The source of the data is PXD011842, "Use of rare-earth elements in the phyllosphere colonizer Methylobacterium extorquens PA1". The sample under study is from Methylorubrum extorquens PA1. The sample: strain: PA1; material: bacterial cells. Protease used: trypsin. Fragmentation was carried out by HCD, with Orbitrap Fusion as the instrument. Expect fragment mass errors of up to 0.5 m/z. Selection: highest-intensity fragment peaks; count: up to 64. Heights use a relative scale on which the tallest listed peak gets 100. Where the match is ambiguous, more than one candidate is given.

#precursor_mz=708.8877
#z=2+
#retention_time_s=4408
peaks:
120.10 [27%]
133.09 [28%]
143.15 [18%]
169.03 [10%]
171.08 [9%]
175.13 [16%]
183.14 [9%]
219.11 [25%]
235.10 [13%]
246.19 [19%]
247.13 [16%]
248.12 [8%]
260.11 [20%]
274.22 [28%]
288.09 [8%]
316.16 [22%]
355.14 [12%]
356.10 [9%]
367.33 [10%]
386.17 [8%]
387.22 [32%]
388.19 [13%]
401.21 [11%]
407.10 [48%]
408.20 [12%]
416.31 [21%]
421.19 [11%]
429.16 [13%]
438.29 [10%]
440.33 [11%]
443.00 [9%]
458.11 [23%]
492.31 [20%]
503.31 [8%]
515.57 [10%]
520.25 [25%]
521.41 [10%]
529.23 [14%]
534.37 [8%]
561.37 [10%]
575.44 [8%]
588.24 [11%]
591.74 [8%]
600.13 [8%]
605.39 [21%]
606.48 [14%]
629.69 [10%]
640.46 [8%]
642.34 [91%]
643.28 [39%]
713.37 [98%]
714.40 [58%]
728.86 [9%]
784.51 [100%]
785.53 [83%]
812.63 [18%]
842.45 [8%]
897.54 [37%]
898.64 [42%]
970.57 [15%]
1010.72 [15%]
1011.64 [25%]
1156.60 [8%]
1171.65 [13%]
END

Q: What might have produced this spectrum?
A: FVC[+57.0215]LLAAPEGIAR
Probability correct: 0.99

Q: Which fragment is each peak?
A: 784.51 y8 | 713.37 y7 | 642.34 y6 | 714.40 y7 M+1 | 407.10 b3 | 643.28 y6 M+1 | 897.54 y9 | 219.11 a2 | 520.25 b4 | 605.39 a5 | 416.31 y4 | 492.31 a4 | 246.19 y2 | 175.13 y1 | 247.13 b2 | 1010.72 y10 | 1171.65 b11 | 408.20 b3 M+1 | 521.41 b4 M+1

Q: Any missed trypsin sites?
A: Count: 0.

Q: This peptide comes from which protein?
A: Uracil phosphoribosyltransferase (upp, A0A1S1P807), residues 164 to 176.

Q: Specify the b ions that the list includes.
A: b2, b3, b4 and b11.